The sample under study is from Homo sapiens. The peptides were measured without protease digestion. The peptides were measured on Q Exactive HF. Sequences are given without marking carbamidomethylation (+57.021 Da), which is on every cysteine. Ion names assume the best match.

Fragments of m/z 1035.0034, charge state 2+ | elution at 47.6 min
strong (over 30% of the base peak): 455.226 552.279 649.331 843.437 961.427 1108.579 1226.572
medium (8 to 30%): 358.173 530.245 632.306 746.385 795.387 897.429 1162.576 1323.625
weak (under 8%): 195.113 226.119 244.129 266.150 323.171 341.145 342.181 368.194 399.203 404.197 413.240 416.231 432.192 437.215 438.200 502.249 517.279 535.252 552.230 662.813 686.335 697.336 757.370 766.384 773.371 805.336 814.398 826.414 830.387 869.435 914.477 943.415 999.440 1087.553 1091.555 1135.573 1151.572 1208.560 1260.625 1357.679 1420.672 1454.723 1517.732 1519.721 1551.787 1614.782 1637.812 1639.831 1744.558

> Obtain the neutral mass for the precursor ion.
Evaluating 2 × (m/z − 1.00728) gives 2067.992 Da.

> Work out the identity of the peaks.
- y3 +PQN, 358.173
- y4 +P, 455.226
- y5 +P, 552.279
- y6 +P, 649.331
- y7 +P, 746.385
- y8 +P, 843.437
- y9 +A, 914.477
- y11 +PP, 1108.579
- y16, 1637.812
- b5, 432.192
- b8 +PPF, 773.371
- b9 +G, 830.387
- b10 +M, 961.427
- b13 +PPA, 1226.572
- b14 +P, 1323.625
- b15 +P, 1420.672
- b16 +P, 1517.732
- b17 +P, 1614.782
- y3-NH3, 341.145
- y4-H2O, 437.215
- y4-NH3, 438.200
- y5-NH3, 535.252
- y6-NH3, 632.306
- y8-NH3, 826.414
- y11-NH3, 1091.555
- b5-CH4SO, 368.194
- b9-CH4SO, 766.384
- b10-CH4SO, 897.429
- b10-H2O, 943.415
- b13-CH4SO, 1162.576
- b13-H2O, 1208.560
- a5, 404.197
- int PP, 195.113
- int PQ, 226.119
- int PPA, 266.150
- int PPQ, 323.171
- int PPF, 342.181
- int PPFG, 399.203
- int PPPPQ, 517.279
- int PPFGM, 530.245

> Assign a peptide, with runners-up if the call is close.
GVAGM(ox)PPFGMPPAPPPPPPQN
Est. probability: 0.98

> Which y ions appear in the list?
y3, y4, y5, y6, y7, y8, y9, y11 and y16.

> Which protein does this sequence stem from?
Splicing factor 1 (SF1, Q15637), residues 619 to 639.

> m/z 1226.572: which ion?
m/z 1226.572: b13, the first 13 residues (GVAGMPPFGMPPA), charge 1+.

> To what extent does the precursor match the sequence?
Error +0.6 ppm vs. calculated m/z 1035.0028.